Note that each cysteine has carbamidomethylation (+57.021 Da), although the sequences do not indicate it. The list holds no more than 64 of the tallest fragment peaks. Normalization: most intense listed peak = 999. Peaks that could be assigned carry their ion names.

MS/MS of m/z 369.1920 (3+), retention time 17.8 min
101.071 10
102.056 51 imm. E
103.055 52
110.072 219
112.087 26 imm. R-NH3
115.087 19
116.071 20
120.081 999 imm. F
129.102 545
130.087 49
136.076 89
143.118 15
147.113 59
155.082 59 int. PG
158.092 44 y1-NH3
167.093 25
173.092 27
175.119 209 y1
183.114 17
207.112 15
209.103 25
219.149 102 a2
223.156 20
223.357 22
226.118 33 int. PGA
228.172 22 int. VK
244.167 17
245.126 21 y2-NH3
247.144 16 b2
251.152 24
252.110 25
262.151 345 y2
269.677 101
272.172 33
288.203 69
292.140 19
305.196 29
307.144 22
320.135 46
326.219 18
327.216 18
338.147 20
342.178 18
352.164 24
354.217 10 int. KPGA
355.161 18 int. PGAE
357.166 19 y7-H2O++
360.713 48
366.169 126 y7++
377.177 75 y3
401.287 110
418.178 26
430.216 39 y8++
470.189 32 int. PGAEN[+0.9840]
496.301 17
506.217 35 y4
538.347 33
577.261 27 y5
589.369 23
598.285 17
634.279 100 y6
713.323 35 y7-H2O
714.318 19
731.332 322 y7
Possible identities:
#1 FVKPGAEN[+0.9840]SR, probability 0.99
Modified residues: deamidation on N8
Molecular formula: C48H76N14O16
Precursor mass error: -2.0 ppm
Bond coverage: 8 of 9
Protein match: Sterol carrier protein 2 (SCP2, P22307)
Residues: 24-33
Protein's organism: Homo sapiens

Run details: Sample: Homo sapiens. The sample: material: liver tissue; method: LC-MS/MS, Q Exactive HF. Digestion was done with trypsin. Which fragmentation method? HCD.